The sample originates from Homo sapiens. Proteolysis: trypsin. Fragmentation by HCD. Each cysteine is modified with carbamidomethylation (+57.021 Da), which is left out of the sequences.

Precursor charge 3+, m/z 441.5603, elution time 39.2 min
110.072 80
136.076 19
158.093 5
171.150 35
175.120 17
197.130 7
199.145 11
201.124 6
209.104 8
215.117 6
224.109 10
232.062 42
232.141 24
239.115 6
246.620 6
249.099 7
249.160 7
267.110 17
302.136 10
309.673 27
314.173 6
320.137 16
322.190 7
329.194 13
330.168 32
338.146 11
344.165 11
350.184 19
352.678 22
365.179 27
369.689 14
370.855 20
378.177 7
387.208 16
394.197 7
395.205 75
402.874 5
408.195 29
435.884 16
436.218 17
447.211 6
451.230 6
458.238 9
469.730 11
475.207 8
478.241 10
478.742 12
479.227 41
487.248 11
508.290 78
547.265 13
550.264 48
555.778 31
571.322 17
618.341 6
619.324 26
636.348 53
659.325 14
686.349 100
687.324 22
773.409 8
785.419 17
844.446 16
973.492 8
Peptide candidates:
1) [Acetyl]-GLHEAHQLYGR, probability 0.99
PTMs: acetylation on the N-terminus
Calculated mass: 1321.6527 Da
Error: +4.8 ppm
Matched intensity: 65%
Source protein: Glutathione hydrolase 7 (GGT7, Q9UJ14)
Species: Homo sapiens
Neutral mass: 1321.659 Da
Fragment assignments: y1 175.12, y2 232.14, y3 395.21, y4 508.29, y5 636.35, y6 773.41, y6^2+ 387.21, y7 844.45, y8 973.49, y8^2+ 487.25, y9^2+ 555.78, y9^3+ 370.86, b3 350.18, b4 479.23, b5 550.26, b6 687.32, b6^2+ 344.17, b7^2+ 408.20, y1-NH3 158.09, y2-NH3 215.12, y3-NH3 378.18, y5-NH3 619.32, y8-H2O^2+ 478.24, y9-NH3^2+ 547.27, a3 322.19, a4 451.23, a6 659.33, prec-NH3^3+ 435.88, int. AH 209.10, int. HE-CO 239.12, int. HE-H2O 249.10, int. HE 267.11, int. HEA-H2O 320.14, int. HEA 338.15, int. HEAH 475.21, immonium H 110.07, immonium Y 136.08, prec-NH3^3+ isotope 436.22, y8-H2O^2+ isotope 478.74